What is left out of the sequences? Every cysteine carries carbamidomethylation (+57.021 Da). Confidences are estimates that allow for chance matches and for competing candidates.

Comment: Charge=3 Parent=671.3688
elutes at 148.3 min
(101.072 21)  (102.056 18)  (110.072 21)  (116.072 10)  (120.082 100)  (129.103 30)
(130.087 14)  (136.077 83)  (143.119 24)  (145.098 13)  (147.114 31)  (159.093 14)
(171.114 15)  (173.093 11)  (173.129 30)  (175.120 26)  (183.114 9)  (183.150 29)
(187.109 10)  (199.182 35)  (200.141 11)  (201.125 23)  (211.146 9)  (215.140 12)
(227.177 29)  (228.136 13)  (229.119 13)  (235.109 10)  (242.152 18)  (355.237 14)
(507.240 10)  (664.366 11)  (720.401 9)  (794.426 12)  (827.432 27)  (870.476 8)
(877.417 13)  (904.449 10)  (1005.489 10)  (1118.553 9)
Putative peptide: IIQLTGFSDPIYAEAFVK (confidence 90%)
Chemical formula: C96H146N20O27; Calculated mass: 2011.0666 Da; Precursor mass error: +8.9 ppm; Share of listed intensity explained: 60%; Cleavages seen: 5 of 17; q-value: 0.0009; Protein: Coatomer subunit beta (SEC26, Q5A6M6); Taxon: Candida albicans
Marked peaks:
  147.114 y1
  664.366 y6
  827.432 y7
  227.177 b2
  355.237 b3
  129.103 y1-H2O
  130.087 y1-NH3
  199.182 a2
  183.150 int PI-CO
  211.146 int PI
  215.140 int LT
  235.109 int FS
  242.152 int IQ
  101.072 immonium Q
  102.056 immonium E
  120.082 immonium F
  136.077 immonium Y

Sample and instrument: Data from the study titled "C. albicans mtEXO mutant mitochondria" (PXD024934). This sample is of Candida albicans origin. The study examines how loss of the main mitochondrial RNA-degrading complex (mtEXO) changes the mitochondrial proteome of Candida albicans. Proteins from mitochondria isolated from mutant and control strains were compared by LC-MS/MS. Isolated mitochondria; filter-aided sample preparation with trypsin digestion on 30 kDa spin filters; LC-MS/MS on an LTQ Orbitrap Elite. Experimental condition: material: isolated mitochondria; extract: FASP trypsin digest. Peptides were generated by digestion with trypsin. Acquisition details: instrument LTQ Orbitrap Elite, fragmentation HCD.